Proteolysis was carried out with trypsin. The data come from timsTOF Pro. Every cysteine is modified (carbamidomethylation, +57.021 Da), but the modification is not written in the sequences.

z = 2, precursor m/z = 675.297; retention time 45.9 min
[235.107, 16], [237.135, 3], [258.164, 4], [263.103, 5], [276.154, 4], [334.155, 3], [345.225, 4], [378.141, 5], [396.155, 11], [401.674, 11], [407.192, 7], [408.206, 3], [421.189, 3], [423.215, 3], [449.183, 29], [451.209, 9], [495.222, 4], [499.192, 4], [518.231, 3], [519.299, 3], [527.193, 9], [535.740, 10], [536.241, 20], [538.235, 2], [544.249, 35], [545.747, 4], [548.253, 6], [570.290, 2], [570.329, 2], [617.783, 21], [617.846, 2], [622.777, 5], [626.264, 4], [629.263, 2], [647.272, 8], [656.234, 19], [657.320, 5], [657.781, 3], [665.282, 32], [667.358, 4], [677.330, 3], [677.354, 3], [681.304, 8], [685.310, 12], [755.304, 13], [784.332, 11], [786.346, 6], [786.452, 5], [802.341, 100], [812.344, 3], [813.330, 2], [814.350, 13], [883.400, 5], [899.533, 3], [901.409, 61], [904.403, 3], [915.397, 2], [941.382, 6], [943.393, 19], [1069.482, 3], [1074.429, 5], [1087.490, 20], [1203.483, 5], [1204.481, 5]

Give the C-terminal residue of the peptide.
It is lysine (K).

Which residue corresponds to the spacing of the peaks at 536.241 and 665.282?
Observed 129.041, residue mass 129.043, matched to glutamate (E).

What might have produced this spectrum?
DFWVHEEMEK 99%

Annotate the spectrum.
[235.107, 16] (a2), [237.135, 3] (int. VH), [258.164, 4] (unassigned), [263.103, 5] (b2), [276.154, 4] (y2), [334.155, 3] (b5-H2O^2), [345.225, 4] (unassigned), [378.141, 5] (int. HEE-H2O), [396.155, 11] (int. HEE), [401.674, 11] (y6^2), [407.192, 7] (y3), [408.206, 3] (unassigned), [421.189, 3] (a3), [423.215, 3] (int. WVH), [449.183, 29] (b3), [451.209, 9] (y7^2), [495.222, 4] (int. VHEE), [499.192, 4] (unassigned), [518.231, 3] (y4-H2O), [519.299, 3] (unassigned), [527.193, 9] (int. HEEM), [535.740, 10] (y8-NH3^2), [536.241, 20] (y4), [538.235, 2] (unassigned), [544.249, 35] (y8^2), [545.747, 4] (unassigned), [548.253, 6] (b4), [570.290, 2] (unassigned), [570.329, 2] (unassigned), [617.783, 21] (y9^2), [617.846, 2] (unassigned), [622.777, 5] (unassigned), [626.264, 4] (unassigned), [629.263, 2] (unassigned), [647.272, 8] (y5-H2O), [656.234, 19] (unassigned), [657.320, 5] (a5), [657.781, 3] (unassigned), [665.282, 32] (y5), [667.358, 4] (unassigned), [677.330, 3] (unassigned), [677.354, 3] (unassigned), [681.304, 8] (unassigned), [685.310, 12] (b5), [755.304, 13] (unassigned), [784.332, 11] (y6-H2O), [786.346, 6] (unassigned), [786.452, 5] (unassigned), [802.341, 100] (y6), [812.344, 3] (unassigned), [813.330, 2] (unassigned), [814.350, 13] (b6), [883.400, 5] (y7-H2O), [899.533, 3] (unassigned), [901.409, 61] (y7), [904.403, 3] (unassigned), [915.397, 2] (a7), [941.382, 6] (unassigned), [943.393, 19] (b7), [1069.482, 3] (y8-H2O), [1074.429, 5] (b8), [1087.490, 20] (y8), [1203.483, 5] (b9), [1204.481, 5] (b9 13C)

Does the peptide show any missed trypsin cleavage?
Count: 0.